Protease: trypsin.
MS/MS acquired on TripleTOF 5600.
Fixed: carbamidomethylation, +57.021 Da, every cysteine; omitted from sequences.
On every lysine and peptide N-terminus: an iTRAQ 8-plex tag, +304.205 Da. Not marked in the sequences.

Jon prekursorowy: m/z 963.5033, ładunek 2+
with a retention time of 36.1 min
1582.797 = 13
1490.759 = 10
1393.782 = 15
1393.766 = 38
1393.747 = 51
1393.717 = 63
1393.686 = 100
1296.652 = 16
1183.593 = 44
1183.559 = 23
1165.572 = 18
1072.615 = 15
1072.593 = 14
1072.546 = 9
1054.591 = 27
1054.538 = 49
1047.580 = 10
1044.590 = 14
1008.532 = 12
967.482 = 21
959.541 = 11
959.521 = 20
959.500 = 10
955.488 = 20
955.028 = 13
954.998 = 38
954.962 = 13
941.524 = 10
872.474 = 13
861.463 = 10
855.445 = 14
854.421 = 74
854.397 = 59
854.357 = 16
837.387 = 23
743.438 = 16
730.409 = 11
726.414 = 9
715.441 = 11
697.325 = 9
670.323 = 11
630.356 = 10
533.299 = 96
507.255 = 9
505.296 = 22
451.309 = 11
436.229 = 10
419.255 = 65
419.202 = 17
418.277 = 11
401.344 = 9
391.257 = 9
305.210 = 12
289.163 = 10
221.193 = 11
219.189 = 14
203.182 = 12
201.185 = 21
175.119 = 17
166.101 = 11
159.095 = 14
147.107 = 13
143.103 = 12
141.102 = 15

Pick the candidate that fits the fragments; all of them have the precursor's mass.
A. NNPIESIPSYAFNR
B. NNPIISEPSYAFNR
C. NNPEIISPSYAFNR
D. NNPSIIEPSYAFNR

NNPIESIPSYAFNR, labeled A.

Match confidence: high, 99%
Assigned peaks:
533.299 → b2+
854.421 → y7+
419.255 → b1+
1393.717 → y12+
1054.538 → y9+
954.998 → parent-NH3++
1054.591 → b7-H2O+
1183.559 → y10+
837.387 → y7-NH3+
505.296 → a2+
967.482 → y8+
1165.572 → y10-H2O+
175.119 → y1+
419.202 → y3-NH3+
1296.652 → y11+
743.438 → b4+
855.445 → b5-NH3+
1072.593 → b7+
872.474 → b5+
305.210 → intact tag
715.441 → a4+
670.323 → y5+
436.229 → y3+
630.356 → b3+
289.163 → y2+
959.500 → b6+
1490.759 → b11+
726.414 → b4-NH3+
391.257 → a1+